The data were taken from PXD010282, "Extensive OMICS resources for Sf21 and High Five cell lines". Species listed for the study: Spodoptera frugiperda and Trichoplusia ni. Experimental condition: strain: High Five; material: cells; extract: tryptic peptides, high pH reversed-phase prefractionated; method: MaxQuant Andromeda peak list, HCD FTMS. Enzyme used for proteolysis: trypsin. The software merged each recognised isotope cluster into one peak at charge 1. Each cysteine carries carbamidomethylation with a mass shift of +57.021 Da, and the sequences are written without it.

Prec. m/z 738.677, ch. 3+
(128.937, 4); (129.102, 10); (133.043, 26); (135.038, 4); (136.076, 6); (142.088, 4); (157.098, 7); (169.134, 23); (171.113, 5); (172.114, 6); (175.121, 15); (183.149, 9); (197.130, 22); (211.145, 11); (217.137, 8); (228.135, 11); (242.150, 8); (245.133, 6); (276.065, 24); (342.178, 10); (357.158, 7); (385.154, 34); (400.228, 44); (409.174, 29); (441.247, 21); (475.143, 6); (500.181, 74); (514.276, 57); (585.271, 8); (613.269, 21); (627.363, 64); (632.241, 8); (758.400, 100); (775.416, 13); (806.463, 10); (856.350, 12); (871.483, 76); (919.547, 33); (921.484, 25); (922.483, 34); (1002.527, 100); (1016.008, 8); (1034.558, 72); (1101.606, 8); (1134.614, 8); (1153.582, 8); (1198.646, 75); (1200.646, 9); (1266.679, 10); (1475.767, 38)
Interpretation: [Gln->pyro-Glu]-QICDINECPVMLMLNPAGR
Confidence: 99%
Modifications: cyclisation to pyroglutamate on the N-terminus | Chemical formula: C92H152N26O29S4 | Matched intensity: 64% | Source protein: COP9 signalosome complex subunit 6 (LOC113492760, A0A7E5VD89) | Location: 155-173
Marked peaks: 133.04 (Imm-C(cam)), 175.12 (y1), 197.13 (a2), 217.14 (ML-CO internal), 228.14 (IN internal), 245.13 (ML internal), 276.07 (CD internal), 357.16 (a3), 385.15 (b3), 400.23 (y4), 500.18 (b4), 514.28 (y5), 585.27 (a5), 613.27 (b5), 627.36 (y6), 758.40 (y7), 856.35 (b7), 871.48 (y8), 1002.53 (y9), 1101.61 (y10), 1198.65 (y11)